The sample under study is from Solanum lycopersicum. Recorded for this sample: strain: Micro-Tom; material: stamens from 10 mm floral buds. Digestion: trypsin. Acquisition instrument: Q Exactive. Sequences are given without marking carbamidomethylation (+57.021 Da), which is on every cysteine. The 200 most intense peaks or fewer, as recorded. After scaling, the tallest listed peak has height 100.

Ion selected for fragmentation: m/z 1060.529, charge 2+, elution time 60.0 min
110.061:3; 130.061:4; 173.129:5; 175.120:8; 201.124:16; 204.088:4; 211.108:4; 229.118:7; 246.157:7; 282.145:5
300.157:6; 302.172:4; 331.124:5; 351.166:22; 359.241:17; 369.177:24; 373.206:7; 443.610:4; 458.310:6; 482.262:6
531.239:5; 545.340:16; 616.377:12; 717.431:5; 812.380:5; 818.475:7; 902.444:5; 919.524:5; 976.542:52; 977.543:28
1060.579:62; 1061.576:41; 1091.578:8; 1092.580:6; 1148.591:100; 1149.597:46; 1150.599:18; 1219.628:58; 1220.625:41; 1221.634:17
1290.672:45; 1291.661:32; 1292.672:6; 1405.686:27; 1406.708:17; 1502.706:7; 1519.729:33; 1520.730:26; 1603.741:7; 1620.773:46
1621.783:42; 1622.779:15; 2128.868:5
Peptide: EVASLTNDAAGDGTTTASVLAR
Assignment confidence: confident
Molecular formula: C86H146N26O36
Intensity explained: 79%
Source protein: RuBisCO large subunit-binding protein subunit alpha, chloroplastic (LOC101265242, A0A3Q7H376)
Position in protein: 154-175
Species: Solanum lycopersicum
Observed mass: 2119.043 Da
Order not fixed by the main ion series: E1-V2, S4-L5
Peak labels: 1148.59 is y12, 1219.63 is y13, 976.54 is y10, 1149.60 is y12 13C, 1620.77 is y17, 1290.67 is y14, 1621.78 is y17 13C, 1220.63 is y13 13C, 1519.73 is y16, 977.54 is y10 13C, 1405.69 is y15, 1520.73 is y16 13C, 369.18 is b4-H2O, 1150.60 is y12 13C2, 359.24 is y3, 1221.63 is y13 13C2, 545.34 is y5, 201.12 is a2, 1622.78 is y17 13C2, 616.38 is y6, 175.12 is y1, 1091.58 is y11, 229.12 is b2, 1502.71 is y16-NH3, 373.21 is ASLT internal, 1603.74 is y17-NH3, 246.16 is y2, 818.48 is y8, 300.16 is b3, 482.26 is b5-H2O, 1092.58 is y11 13C, 458.31 is y4, 282.15 is b3-H2O, 331.12 is TND internal, 717.43 is y7, 902.44 is y19-NH3++, 812.38 is b8-H2O, 919.52 is y9, 302.17 is SLT internal, 211.11 is b2-H2O